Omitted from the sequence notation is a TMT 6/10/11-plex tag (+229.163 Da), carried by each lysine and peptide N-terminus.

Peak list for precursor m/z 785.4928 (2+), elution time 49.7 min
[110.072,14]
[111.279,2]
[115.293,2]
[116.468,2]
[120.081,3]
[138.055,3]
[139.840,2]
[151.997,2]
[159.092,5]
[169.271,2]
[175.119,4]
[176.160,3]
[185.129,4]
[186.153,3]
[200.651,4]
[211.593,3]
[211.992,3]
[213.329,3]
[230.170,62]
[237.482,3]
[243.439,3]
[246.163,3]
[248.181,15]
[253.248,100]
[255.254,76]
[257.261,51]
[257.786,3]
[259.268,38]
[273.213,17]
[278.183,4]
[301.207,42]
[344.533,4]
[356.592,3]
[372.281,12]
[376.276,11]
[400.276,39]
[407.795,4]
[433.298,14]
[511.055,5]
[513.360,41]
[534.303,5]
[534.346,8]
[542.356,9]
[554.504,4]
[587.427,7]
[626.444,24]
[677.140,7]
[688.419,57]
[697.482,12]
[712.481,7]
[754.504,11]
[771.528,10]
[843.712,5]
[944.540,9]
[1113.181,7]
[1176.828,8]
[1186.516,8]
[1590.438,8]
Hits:
1. AVLLAGQPGTGK	99%
Modified residues: only the fixed ones; Theoretical neutral mass: 1568.9656 Da; Error: +3.5 ppm; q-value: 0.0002
Marked peaks:
mz,ion
230.170,intact tag
273.213,a(1)
301.207,b(1)
372.281,a(2)
376.276,y(1)
400.276,b(2)
433.298,y(2)
513.360,b(3)
534.346,y(3)
626.444,b(4)
688.419,y(5)
697.482,b(5)
754.504,b(6)
944.540,y(8)

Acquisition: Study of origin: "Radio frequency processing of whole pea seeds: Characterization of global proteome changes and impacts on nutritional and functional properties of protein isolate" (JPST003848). Sample species: Lathyrus oleraceus subsp. oleraceus. Sample conditions: material: seed protein isolate. The peptides come from proteins digested with trypsin. Instrument | Q Exactive.